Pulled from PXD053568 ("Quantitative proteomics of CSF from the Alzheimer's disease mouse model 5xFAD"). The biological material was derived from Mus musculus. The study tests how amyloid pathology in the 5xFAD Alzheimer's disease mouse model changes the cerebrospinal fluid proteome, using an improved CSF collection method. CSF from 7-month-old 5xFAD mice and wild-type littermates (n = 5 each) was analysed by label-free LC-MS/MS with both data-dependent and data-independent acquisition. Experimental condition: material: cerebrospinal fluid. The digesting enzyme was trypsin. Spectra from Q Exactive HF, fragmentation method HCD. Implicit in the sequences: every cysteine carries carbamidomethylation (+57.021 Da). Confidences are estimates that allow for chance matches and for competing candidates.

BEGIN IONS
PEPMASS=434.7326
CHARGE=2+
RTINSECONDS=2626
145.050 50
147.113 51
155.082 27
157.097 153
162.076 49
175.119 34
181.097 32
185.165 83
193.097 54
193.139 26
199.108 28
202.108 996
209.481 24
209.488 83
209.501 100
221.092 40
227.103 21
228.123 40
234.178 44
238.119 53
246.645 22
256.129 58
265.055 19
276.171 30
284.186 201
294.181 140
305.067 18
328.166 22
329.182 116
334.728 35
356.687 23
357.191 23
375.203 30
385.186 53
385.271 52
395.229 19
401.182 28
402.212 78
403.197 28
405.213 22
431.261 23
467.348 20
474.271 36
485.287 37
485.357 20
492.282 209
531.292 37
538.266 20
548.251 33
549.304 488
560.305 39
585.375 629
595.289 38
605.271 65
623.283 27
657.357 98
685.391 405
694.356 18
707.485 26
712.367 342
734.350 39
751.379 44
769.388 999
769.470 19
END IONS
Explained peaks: y(1) +K = 147.11; y(2) +F = 294.18; y(3) +T = 395.23; y(4) +P = 492.28; y(4)++ = 246.65; y(5) +G = 549.30; y(6) +Y = 712.37; y(6)++ = 356.69; y(7) +G = 769.39; b(2) +VG = 157.10; y(2)-H2O = 276.17; y(4)-H2O = 474.27; y(5)-H2O = 531.29; y(6)-H2O = 694.36; y(7)-H2O = 751.38; GPT-H2O internal = 238.12; GPT internal = 256.13; GPTF internal = 403.20
Peptide candidates: {"VGYGPTFK": "secure"}
Modified residues: none | Elemental formula: C42H61N9O11 | Theoretical neutral mass: 867.4491 Da | Error: +1.8 ppm | Cleavages seen: 7 of 7 | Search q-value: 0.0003 | From protein: Autotaxin (Enpp2, Q9R1E6) | Residues: 488-495 | Organism: Mus musculus | Observed mass: 867.451 Da | Cleavage: one end was not made by the enzyme | Order not fixed by the main ion series: none